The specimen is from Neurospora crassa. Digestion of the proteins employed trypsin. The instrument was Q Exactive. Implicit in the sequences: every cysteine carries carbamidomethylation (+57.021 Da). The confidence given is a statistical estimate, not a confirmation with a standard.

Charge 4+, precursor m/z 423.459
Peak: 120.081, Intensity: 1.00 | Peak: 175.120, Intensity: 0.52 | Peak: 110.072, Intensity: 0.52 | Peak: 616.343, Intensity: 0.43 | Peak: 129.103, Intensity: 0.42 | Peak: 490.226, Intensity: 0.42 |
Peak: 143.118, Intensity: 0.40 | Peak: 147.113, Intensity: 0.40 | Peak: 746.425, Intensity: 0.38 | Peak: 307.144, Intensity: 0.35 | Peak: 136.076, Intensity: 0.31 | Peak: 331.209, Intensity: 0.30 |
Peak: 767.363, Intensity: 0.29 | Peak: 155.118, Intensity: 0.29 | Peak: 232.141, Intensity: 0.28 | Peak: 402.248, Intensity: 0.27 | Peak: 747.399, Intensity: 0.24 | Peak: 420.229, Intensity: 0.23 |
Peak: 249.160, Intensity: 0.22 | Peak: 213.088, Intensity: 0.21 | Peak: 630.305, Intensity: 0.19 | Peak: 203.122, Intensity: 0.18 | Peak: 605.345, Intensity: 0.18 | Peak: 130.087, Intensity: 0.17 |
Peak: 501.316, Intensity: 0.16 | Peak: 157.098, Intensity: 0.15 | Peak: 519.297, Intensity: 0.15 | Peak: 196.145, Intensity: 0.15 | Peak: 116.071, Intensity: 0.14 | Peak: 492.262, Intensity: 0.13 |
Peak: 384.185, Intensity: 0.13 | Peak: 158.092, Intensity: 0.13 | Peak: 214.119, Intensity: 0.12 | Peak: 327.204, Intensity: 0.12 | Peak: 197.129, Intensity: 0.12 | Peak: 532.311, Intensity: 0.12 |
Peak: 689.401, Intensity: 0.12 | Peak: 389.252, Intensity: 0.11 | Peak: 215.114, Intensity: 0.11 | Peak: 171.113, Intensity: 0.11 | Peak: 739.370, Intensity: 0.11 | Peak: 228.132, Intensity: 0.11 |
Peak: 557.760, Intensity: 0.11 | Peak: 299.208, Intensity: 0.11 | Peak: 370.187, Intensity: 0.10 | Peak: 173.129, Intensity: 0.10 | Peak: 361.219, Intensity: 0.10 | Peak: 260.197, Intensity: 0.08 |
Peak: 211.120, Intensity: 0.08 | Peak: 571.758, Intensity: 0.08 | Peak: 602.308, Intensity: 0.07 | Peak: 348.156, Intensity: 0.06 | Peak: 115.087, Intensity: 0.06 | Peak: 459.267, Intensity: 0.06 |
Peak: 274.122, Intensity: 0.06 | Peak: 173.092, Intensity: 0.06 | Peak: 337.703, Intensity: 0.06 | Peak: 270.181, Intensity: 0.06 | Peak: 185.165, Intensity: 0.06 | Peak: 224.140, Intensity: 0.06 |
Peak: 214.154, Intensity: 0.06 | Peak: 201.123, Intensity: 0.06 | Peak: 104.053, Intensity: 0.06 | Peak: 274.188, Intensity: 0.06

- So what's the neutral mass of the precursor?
  1689.807 Da, calculated as (m/z − 1.00728) × 4.

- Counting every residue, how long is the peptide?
  The peptide has 15 residues.

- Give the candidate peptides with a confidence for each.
  ARPSSMHPDYFAVGR - almost certain, 99%

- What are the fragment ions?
  175.120  y1
232.141  y2
331.209  y3
402.248  y4
630.305  b6
767.363  b7
384.185  b7++
490.226  b9++
571.758  b10++
158.092  y1-NH3
215.114  y2-NH3
211.120  b2-NH3
307.144  b6-NH3++
602.308  a6
739.370  a7
129.103  internal VG-CO
143.118  internal AV-CO
157.098  internal VG
171.113  internal AV
213.088  internal PD
104.053  immonium M
110.072  immonium H
120.081  immonium F
136.076  immonium Y

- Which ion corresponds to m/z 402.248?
  The peak at m/z 402.248 comes from y4, that is, the last 4 residues (AVGR), charge 1+.